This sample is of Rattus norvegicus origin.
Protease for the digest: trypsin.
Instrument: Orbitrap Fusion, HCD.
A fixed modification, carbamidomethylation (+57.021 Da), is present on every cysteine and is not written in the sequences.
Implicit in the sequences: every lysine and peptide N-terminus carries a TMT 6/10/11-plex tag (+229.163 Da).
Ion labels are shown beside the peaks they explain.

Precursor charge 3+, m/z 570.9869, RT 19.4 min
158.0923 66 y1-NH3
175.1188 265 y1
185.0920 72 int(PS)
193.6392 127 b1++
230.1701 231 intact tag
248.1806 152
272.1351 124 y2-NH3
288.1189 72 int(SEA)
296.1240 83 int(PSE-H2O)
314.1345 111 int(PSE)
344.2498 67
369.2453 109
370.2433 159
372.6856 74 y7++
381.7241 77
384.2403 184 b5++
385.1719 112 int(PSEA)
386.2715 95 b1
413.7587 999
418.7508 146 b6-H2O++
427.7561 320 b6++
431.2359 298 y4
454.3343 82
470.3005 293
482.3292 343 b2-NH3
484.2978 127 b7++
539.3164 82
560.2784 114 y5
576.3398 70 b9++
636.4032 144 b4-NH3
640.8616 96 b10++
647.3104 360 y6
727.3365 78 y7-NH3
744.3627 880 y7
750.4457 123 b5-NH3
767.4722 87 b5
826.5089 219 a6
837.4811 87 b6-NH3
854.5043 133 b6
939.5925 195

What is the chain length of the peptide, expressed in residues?
It contains 14 residues.

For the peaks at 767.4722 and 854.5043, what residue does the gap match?
Gap 87.0321: serine (S), residue mass 87.0320.

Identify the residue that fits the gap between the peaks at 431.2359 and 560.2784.
Spacing 129.0425 -> glutamate (E), residue mass 129.0426.

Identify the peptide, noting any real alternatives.
RLPGNSLPSEAANR, confident, 99%

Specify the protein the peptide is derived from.
Trafficking protein particle complex subunit 9 (Trappc9, E9PU02), residues 270 to 283 (not unique: other genes encoding it, 1).